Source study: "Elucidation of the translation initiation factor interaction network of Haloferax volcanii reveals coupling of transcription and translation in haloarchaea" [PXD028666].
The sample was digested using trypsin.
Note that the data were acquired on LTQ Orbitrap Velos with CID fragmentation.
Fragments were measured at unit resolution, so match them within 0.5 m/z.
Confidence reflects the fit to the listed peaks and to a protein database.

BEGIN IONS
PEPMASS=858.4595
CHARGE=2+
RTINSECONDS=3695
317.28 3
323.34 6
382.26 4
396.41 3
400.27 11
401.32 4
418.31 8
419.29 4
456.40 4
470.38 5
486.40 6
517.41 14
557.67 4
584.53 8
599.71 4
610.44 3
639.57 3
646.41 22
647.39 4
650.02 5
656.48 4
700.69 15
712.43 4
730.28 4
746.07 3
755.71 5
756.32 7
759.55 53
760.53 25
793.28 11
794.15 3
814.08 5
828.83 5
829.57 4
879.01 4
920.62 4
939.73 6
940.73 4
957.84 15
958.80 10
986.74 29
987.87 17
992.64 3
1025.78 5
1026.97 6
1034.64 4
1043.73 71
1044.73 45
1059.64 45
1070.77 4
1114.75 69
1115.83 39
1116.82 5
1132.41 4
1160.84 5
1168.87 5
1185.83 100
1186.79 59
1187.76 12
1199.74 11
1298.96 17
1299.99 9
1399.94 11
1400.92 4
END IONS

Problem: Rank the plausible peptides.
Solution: {"MGQTIAAGKVLEVNER": "secure"}

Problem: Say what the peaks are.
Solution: 1185.83 is y11, 1043.73 is y9, 1114.75 is y10, 1186.79 is y11 13C, 759.55 is y6, 1044.73 is y9 13C, 1115.83 is y10 13C, 986.74 is y8, 760.53 is y6 13C, 646.41 is y5, 987.87 is y8 13C, 1298.96 is y12, 700.69 is y13++, 957.84 is b10, 517.41 is y4, 1399.94 is y13, 1199.74 is b12, 793.28 is y15++, 400.27 is b4-H2O, 958.80 is b10 13C, 1299.99 is y12 13C, 418.31 is y3 or b4, 939.73 is b10-H2O, 1025.78 is y9-H2O, 712.43 is b8-H2O, 656.48 is b7-NH3, 647.39 is y5 13C, 1400.92 is y13 13C, 1070.77 is b11, 317.28 is b3